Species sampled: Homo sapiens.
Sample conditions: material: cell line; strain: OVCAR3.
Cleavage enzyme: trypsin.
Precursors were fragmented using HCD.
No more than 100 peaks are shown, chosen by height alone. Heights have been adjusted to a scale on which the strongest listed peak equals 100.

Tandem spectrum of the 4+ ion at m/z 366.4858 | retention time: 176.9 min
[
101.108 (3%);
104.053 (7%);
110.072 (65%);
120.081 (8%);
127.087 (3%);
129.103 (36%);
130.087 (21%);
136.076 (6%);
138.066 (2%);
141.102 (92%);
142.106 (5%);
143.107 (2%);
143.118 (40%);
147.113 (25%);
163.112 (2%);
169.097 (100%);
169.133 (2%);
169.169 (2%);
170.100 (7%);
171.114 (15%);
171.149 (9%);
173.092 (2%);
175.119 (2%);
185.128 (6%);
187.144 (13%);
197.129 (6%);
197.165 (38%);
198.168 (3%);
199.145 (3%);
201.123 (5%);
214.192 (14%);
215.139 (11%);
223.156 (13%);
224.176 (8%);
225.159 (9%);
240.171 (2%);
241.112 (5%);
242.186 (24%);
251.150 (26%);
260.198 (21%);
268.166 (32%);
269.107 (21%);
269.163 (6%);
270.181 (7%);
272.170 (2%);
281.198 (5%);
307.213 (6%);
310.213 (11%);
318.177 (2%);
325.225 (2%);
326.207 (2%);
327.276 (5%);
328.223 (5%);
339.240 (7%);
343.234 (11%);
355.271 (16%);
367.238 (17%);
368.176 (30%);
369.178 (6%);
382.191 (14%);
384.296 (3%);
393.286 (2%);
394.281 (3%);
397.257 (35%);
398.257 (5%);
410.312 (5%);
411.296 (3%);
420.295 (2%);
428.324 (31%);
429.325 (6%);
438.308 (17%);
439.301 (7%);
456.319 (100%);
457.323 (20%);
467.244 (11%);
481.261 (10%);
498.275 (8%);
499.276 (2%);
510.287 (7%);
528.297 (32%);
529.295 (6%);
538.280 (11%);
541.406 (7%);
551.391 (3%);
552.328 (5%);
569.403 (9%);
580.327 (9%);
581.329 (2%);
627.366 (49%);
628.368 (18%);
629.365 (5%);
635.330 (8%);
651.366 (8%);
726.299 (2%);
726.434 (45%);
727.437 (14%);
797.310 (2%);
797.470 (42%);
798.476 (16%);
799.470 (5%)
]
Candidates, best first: {"KLTLLPAVVMHLK": "confident, 99%"}
Modified residues: none | Elemental formula: C69H123N17O15S | Calculated monoisotopic mass: 1461.9105 Da | Mass error: +2.4 ppm | Explained intensity: 84% | Bond coverage: 11 of 12 | From protein: Protein IWS1 homolog (IWS1, Q96ST2) | Position in protein: 587-599 | Taxon: Homo sapiens | Order not shown by the fragments: K1-L2
Peak labels:
a(1) 101.11
immonium M 104.05
immonium H 110.07
y(1)-H2O 129.10
y(1)-NH3 130.09
internal PA-CO 141.10
internal PA-CO isotope 142.11
internal AV-CO 143.12
y(1) 147.11
internal PA 169.10
internal PA isotope 170.10
internal AV 171.11
internal VV-CO 171.15
internal LT-CO 187.14
internal LT-H2O 197.13
internal VV 199.15
a(2) 214.19
internal LT 215.14
internal HL-CO 223.16
b(2)-H2O 224.18
b(2)-NH3 225.16
internal MH-CO 241.11
b(2) 242.19
internal HL 251.15
y(2) 260.20
internal PAV 268.17
internal MH 269.11
internal AVV 270.18
internal LTL-H2O 310.21
b(3)-H2O 325.23
b(3)-NH3 326.21
internal LTL 328.22
b(3) 343.23
internal VMH 368.18
internal VMH isotope 369.18
internal MHL 382.19
y(3) 397.26
y(3) isotope 398.26
a(4) 428.32
a(4) isotope 429.33
b(4)-H2O 438.31
b(4) 456.32
b(4) isotope 457.32
internal VVMH 467.24
internal VMHL 481.26
internal PAVVM 498.28
internal PAVVM isotope 499.28
y(4)-H2O 510.29
y(4) 528.30
a(5) 541.41
b(5)-H2O 551.39
b(5) 569.40
y(5) 627.37
y(5) isotope 628.37
internal PAVVMH 635.33
y(6) 726.43
y(6) isotope 727.44
y(7) 797.47
y(7) isotope 798.48